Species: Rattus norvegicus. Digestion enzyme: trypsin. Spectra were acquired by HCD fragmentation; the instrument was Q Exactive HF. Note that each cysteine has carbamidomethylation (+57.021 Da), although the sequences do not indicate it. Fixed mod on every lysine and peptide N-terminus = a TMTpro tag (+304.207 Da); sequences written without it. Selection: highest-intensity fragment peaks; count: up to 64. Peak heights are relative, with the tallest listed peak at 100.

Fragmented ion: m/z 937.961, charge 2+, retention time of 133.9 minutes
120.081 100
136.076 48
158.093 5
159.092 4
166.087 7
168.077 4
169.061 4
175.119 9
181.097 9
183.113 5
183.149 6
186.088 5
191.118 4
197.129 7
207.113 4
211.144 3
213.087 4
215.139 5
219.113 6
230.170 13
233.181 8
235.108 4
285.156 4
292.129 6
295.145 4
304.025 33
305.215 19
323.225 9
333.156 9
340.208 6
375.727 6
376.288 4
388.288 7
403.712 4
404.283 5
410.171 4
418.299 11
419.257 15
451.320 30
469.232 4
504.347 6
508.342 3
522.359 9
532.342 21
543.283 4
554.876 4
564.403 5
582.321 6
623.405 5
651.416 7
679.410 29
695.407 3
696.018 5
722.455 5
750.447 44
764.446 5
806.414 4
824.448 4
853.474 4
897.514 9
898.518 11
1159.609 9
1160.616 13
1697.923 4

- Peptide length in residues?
  Peptide length = 13 residues.

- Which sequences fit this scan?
  NLFAFFDMAYQGF (confidence 0.99)

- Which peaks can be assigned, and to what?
  F immonium 120.081, Y immonium 136.076, b4 750.447, b3 679.410, b2 532.342, intact tag 305.215, b1 419.257, y3-H2O 333.156, b5 897.514, b7 1159.609, a3 651.416, y1 166.087, internal YQ 292.129, internal FA 219.113, a2 504.347, a4 722.455, internal QG 186.088, internal QG-CO 158.093, internal AY-CO 207.113, internal FFD 410.171, internal FA-CO 191.118, internal AY 235.108, internal FF 295.145

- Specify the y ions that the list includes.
  y1.